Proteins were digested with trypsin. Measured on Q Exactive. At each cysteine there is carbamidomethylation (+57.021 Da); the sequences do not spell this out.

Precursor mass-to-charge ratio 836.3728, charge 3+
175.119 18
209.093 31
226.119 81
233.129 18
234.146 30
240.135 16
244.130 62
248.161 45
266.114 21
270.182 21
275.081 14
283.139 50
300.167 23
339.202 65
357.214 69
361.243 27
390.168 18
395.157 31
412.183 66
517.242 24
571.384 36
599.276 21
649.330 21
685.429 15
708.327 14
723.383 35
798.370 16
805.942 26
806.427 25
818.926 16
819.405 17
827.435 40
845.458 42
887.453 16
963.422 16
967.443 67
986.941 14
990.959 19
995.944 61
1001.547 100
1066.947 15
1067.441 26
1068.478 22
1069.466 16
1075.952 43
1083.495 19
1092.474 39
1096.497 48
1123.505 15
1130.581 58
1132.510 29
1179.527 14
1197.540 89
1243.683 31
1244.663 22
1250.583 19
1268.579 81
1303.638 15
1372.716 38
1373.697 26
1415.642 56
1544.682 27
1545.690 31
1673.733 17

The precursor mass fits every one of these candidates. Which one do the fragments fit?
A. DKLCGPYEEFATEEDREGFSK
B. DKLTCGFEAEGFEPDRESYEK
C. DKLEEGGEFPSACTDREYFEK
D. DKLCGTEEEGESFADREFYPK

Candidate A: DKLCGPYEEFATEEDREGFSK. Counting the matched b and y ions gives 19 for A, 4 for B, 4 for C and 7 for D.

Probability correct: 0.99
Peak assignments: y2 +SK = 234.146; y6 = 723.383; y8 +ED = 967.443; y9 +E = 1096.497; y10 +T = 1197.540; y10²⁺ = 599.276; y11 +A = 1268.579; y12 +F = 1415.642; y12²⁺ = 708.327; y13 +E = 1544.682; y14 +E = 1673.733; y17²⁺ +GPY = 995.944; y18²⁺ +C = 1075.952; y19²⁺ +L = 1132.510; b2 +DK = 244.130; b3 +L = 357.214; b4 +C = 517.242; b8 = 963.422; b9 +E = 1092.474; y10-H2O = 1179.527; y11-H2O = 1250.583; y17-H2O²⁺ = 986.941; y18-H2O²⁺ = 1066.947; y18-NH3²⁺ = 1067.441; y19-H2O²⁺ = 1123.505; b2-H2O = 226.119; b3-H2O = 339.202; int PYE = 390.168; y13 M+1 = 1545.690